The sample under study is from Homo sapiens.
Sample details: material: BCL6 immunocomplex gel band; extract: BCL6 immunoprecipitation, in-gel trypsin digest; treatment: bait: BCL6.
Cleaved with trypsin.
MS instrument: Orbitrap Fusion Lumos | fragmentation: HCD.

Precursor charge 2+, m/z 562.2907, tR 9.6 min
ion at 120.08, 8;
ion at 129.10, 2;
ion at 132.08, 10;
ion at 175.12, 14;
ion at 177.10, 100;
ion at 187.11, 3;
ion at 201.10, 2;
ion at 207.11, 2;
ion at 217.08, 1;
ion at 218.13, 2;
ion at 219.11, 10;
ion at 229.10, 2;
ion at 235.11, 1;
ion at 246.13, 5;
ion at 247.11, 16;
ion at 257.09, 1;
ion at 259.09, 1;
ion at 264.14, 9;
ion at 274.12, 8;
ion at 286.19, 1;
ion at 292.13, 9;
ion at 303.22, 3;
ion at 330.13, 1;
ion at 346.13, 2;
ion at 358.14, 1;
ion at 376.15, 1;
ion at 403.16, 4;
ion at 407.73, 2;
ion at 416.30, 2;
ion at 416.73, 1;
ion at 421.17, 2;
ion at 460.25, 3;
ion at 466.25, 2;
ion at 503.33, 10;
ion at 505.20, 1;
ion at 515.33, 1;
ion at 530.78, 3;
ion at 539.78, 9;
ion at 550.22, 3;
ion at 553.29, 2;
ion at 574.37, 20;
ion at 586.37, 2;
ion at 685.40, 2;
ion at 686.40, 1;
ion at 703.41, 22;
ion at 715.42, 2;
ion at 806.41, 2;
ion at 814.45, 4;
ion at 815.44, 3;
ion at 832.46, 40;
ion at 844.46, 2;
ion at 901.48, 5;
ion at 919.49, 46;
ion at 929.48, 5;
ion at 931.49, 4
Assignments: {"175.12": "y1", "303.22": "y2", "416.30": "y3", "503.33": "y4", "574.37": "y5", "703.41": "y6", "832.46": "y7", "416.73": "y7++", "919.49": "y8", "460.25": "y8++", "292.13": "b2", "421.17": "b3", "550.22": "b4", "286.19": "y2-NH3", "685.40": "y6-H2O", "814.45": "y7-H2O", "407.73": "y7-H2O++", "901.48": "y8-H2O", "274.12": "b2-H2O", "403.16": "b3-H2O", "177.10": "a1", "264.14": "a2", "553.29": "precursor-H2O++", "259.09": "internal-EE", "330.13": "internal-EEA", "346.13": "internal-SEE", "120.08": "F immonium"}
Sequences that fit: {"[Carbamidomethyl]-FSEEASLKR": 0.75}